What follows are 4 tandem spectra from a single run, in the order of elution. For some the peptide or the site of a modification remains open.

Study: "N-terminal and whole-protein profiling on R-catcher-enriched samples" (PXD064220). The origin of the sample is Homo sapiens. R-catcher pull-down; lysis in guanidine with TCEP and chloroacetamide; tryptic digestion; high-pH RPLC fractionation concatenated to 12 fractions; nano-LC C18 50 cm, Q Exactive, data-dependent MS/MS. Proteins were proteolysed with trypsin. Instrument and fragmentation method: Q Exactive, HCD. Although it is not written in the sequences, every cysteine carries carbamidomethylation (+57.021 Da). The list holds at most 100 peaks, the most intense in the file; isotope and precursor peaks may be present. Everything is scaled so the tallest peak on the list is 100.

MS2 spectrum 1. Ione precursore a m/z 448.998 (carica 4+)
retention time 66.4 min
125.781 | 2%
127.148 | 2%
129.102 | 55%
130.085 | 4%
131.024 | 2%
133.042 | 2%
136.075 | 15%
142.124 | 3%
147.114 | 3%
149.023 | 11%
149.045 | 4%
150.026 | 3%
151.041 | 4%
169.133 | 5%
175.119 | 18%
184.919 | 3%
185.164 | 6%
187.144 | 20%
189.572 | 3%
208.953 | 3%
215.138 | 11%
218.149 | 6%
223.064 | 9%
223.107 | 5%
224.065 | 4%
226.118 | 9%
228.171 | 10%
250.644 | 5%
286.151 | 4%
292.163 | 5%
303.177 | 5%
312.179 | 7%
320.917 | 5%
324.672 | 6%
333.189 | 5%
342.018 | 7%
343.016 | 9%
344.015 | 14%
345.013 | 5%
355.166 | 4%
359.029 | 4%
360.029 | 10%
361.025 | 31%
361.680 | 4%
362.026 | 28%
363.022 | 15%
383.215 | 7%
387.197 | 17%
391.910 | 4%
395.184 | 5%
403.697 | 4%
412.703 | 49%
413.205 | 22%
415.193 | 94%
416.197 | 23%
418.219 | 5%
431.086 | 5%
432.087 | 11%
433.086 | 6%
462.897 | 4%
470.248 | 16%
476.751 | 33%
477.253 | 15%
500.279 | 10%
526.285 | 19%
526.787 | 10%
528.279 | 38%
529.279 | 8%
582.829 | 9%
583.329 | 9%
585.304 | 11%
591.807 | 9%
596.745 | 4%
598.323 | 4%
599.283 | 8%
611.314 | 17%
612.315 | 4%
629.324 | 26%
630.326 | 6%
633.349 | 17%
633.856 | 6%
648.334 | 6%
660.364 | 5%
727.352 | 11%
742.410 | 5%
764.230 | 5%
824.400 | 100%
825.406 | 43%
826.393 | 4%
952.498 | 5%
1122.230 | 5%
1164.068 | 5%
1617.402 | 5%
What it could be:
1. (+27.99)-RTEITIVKPQESAHR - about even
2. RT(+27.99)EITIVKPQESAHR - less likely
Positional isomers that this scan does not fully resolve.
Explained peaks, assuming the first: 175.12 y1, 187.14 internal IT-CO, 215.14 internal IT, 226.12 internal PQ, 228.17 internal VK, 286.15 b2, 312.18 y2, 383.22 y3, 387.20 a3, 403.70 y7-H2O 2+, 412.70 y7 2+, 413.21 y7 2+ iso1, 415.19 b3, 416.20 b3 iso1, 470.25 y4, 476.75 y8 2+, 477.25 y8 2+ iso1, 500.28 a4, 526.29 y9 2+, 526.79 y9 2+ iso1, 528.28 b4, 529.28 b4 iso1, 582.83 y10 2+, 583.33 y10 2+ iso1, 598.32 parent 3+, 599.28 y5, 611.31 b5-H2O, 612.32 b5-H2O iso1, 629.32 b5, 630.33 b5 iso1, 633.35 y11 2+, 727.35 y6, 742.41 b6, 824.40 y7, 825.41 y7 iso1, 952.50 y8

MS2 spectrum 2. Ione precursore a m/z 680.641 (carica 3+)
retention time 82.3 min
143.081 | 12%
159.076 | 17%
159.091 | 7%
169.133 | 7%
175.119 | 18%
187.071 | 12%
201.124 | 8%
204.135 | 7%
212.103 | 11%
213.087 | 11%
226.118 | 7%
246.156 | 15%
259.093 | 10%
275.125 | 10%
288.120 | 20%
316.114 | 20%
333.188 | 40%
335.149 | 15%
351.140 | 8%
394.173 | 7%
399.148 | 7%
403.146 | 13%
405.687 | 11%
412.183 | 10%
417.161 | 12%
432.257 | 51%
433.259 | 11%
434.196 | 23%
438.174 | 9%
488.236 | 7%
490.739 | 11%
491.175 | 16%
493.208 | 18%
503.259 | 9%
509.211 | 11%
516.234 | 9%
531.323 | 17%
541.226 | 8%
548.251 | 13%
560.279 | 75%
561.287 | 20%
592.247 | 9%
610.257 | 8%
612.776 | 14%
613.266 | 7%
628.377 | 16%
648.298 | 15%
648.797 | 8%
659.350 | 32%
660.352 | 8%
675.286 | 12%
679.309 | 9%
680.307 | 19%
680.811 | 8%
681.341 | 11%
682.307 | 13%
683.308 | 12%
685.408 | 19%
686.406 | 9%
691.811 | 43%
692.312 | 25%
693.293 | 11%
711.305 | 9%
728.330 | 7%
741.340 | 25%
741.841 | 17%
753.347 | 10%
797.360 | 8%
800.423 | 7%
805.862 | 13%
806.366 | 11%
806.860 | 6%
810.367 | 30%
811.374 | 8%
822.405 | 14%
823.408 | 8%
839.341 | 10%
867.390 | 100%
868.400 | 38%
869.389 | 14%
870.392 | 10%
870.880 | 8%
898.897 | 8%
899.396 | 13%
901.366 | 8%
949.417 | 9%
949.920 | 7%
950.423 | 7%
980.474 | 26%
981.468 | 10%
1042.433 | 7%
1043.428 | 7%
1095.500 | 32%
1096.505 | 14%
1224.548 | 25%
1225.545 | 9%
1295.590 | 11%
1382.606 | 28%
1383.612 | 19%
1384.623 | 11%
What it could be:
1. AATGEEVSAEDLGGAD(-18.01)LHCR - highly likely
Explained peaks: 143.08 b2, 159.08 internal TG, 175.12 y1, 187.07 internal GE, 226.12 b3-H2O, 259.09 internal EE, 288.12 internal TGE, 316.11 internal GEE, 335.15 y2, 403.15 internal SAED, 405.69 y7 2+, 412.18 b5-H2O, 417.16 internal TGEE, 434.20 y8 2+, 490.74 y9 2+, 541.23 b6-H2O, 548.25 y10 2+, 612.78 y11 2+, 648.30 y12 2+, 648.80 y12 2+ iso1, 682.31 y5, 691.81 y13 2+, 692.31 y13 2+ iso1, 741.34 y14 2+, 741.84 y14 2+ iso1, 753.35 y6, 797.36 y15-NH3 2+, 805.86 y15 2+, 806.37 y15 2+ iso1, 810.37 y7, 811.37 y7 iso1, 867.39 y8, 868.40 y8 iso1, 898.90 y17 2+, 899.40 y17 2+ iso1, 949.42 y18 2+, 949.92 y18 2+ iso1, 950.42 y18 2+ iso2, 980.47 y9, 1042.43 b11-H2O, 1043.43 b11-H2O iso1, 1095.50 y10, 1096.51 y10 iso1, 1224.55 y11, 1225.55 y11 iso1, 1295.59 y12, 1382.61 y13, 1383.61 y13 iso1, 1384.62 y13 iso2

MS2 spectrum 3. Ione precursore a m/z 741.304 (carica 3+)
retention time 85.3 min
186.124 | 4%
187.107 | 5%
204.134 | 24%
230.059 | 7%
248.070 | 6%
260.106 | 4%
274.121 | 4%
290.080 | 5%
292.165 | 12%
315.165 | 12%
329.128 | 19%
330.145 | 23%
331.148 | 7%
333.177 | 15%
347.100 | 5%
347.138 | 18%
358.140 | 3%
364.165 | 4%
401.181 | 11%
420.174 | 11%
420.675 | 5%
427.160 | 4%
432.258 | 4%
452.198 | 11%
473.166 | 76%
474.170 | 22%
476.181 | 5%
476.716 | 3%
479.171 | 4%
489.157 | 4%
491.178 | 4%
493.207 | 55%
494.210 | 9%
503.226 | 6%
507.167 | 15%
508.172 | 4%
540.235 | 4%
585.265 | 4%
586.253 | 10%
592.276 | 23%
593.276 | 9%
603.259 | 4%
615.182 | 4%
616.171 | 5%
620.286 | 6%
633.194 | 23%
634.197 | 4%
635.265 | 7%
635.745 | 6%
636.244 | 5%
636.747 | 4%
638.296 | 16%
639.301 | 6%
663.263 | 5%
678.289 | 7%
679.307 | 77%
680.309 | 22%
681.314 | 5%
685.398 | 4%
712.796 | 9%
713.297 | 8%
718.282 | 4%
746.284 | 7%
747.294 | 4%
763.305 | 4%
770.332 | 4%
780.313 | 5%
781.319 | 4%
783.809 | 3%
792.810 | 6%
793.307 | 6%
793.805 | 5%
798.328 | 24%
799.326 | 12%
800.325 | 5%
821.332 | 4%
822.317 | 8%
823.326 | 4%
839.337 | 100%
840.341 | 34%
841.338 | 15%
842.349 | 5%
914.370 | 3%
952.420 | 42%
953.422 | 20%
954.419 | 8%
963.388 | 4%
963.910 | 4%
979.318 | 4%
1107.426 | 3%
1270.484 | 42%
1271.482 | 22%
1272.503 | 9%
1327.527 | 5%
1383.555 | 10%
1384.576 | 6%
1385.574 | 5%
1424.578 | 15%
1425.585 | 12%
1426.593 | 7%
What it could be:
1. YKCSVCPD(-18.01)YDLCSVCEGK - about even
2. YKCSVCPDYD(-18.01)LCSVCEGK - about even
Positional isomers that this scan does not fully resolve.
Explained peaks, assuming the first: 186.12 y2-H2O, 187.11 y2-NH3, 204.13 y2, 230.06 internal CS-H2O, 248.07 internal CS, 260.11 internal VC, 274.12 internal LC, 290.08 internal CE, 292.17 b2, 315.17 y3-H2O, 329.13 internal CSV-H2O, 333.18 y3, 347.10 internal CEG, 347.14 internal CSV, 358.14 internal PD(-18.01)Y, 420.17 y7 2+, 420.68 y7 2+ iso1, 452.20 b3, 473.17 internal PD(-18.01)YD, 474.17 internal PD(-18.01)YD iso1, 476.18 y4-NH3, 476.72 y8 2+, 493.21 y4, 494.21 y4 iso1, 507.17 internal CSVC, 508.17 internal CSVC iso1, 586.25 internal PD(-18.01)YDL, 592.28 y5, 593.28 y5 iso1, 620.29 b5-H2O, 635.75 b10 2+, 636.24 b10 2+ iso1, 636.75 b10 2+ iso2, 638.30 b5, 639.30 b5 iso1, 679.31 y6, 680.31 y6 iso1, 681.31 y6 iso2, 712.80 y12 2+, 713.30 y12 2+ iso1, 746.28 internal PD(-18.01)YDLC, 747.29 internal PD(-18.01)YDLC iso1, 763.31 b12-H2O 2+, 770.33 a6, 780.31 b6-H2O, 781.32 b6-H2O iso1, 783.81 y13-H2O 2+, 792.81 y13 2+, 793.31 y13 2+ iso1, 793.81 y13 2+ iso2, 798.33 b6, 799.33 b6 iso1, 800.33 b6 iso2, 821.33 y7-H2O, 822.32 y7-NH3, 823.33 y7-NH3 iso1, 839.34 y7, 840.34 y7 iso1, 841.34 y7 iso2, 842.35 y7 iso3, 952.42 y8, 953.42 y8 iso1, 954.42 y8 iso2, 1270.48 b10, 1271.48 b10 iso1, 1327.53 y11, 1424.58 y12, 1425.59 y12 iso1, 1426.59 y12 iso2

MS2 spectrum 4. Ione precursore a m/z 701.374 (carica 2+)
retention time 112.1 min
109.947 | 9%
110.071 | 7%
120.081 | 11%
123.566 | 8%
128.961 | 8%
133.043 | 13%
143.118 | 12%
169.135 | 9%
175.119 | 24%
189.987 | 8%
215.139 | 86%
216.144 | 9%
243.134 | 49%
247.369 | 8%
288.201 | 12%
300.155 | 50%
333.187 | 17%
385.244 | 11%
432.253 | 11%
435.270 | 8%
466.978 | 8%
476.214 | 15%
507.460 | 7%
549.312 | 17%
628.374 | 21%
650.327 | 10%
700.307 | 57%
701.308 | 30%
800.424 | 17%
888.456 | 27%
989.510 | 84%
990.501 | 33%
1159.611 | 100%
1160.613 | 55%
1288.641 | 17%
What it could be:
1. LEGLTD(-18.01)EINFLR - more likely than not
2. LEGLTDE(-18.01)INFLR - less likely
Positional isomers that this scan does not fully resolve.
Explained peaks, assuming the first: 120.08 F immonium, 175.12 y1, 215.14 a2, 216.14 a2 iso1, 243.13 b2, 288.20 y2, 300.16 b3, 435.27 y3, 549.31 y4, 888.46 y7, 989.51 y8, 1159.61 y10, 1160.61 y10 iso1, 1288.64 y11